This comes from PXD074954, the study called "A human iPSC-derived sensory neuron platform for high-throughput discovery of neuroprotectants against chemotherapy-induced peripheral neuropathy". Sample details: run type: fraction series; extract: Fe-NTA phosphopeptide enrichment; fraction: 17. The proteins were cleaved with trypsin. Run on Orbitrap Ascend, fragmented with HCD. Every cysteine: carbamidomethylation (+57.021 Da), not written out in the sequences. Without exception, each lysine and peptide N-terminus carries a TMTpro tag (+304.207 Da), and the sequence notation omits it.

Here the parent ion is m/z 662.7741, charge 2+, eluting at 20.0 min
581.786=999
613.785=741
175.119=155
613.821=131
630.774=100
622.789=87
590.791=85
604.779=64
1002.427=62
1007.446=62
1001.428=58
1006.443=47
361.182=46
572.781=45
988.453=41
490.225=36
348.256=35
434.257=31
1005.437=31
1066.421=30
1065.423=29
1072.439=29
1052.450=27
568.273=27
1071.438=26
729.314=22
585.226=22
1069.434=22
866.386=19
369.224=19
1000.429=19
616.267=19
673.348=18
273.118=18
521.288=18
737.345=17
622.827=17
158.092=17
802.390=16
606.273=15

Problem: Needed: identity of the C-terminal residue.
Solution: Arginine, written R.

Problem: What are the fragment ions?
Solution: y1 = 175.12, y3 = 361.18, y4 = 490.23, b1 = 434.26, b2 = 521.29, y1-NH3 = 158.09, y2-NH3 = 273.12, b4-H3PO4 = 737.35, b5-H3PO4 = 866.39, b7-H3PO4 = 1052.45, p-H3PO4++ = 613.79, p-CH4SO++ = 630.77

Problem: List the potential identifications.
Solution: ESM[+15.9949]S[+79.9663]EADR (95%)